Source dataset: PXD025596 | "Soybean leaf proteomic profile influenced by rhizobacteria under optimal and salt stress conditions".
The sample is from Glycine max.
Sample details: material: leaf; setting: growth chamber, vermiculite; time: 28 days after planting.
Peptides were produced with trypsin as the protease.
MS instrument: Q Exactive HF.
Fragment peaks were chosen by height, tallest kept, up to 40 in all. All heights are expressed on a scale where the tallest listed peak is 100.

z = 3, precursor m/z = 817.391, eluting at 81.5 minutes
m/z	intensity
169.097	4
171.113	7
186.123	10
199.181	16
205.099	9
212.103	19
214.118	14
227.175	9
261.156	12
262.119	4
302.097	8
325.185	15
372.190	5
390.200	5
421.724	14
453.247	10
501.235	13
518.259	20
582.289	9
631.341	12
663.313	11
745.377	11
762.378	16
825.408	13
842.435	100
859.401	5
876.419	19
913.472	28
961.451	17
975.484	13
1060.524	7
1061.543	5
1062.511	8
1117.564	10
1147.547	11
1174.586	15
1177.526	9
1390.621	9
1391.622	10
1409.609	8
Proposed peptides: {"KYGQDAVNVGDEGGFAPNIQENK": "99%"}
Elemental formula: C105H160N30O38
Monoisotopic mass: 2449.1510 Da
Backbone bonds with an ion: 15 of 22
Protein: phosphopyruvate hydratase (LOC100811084, I1JPW5)
Protein positions: 204-226
Residues whose order the peaks leave open: K1-A6, G10-D11, N22-K23
Peak annotations:
169.097	4	int AP
171.113	7	int AV
186.123	10	int VN-CO
199.181	16	n/a
205.099	9	int GF
212.103	19	int PN
214.118	14	int VN
227.175	9	n/a
261.156	12	y2
262.119	4	int GGF
302.097	8	int GDE
325.185	15	int PNI
372.190	5	y3-H2O
390.200	5	y3
421.724	14	y7++
453.247	10	int PNIQ
501.235	13	y4-NH3
518.259	20	y4
582.289	9	int PNIQE
631.341	12	y5
663.313	11	b6
745.377	11	y6
762.378	16	b7
825.408	13	y7-NH3
842.435	100	y7
859.401	5	b8-NH3
876.419	19	b8
913.472	28	y8
961.451	17	n/a
975.484	13	b9
1060.524	7	y9
1061.543	5	n/a
1062.511	8	n/a
1117.564	10	y10
1147.547	11	b11
1174.586	15	y11
1177.526	9	n/a
1390.621	9	b14
1391.622	10	b14 isotope
1409.609	8	n/a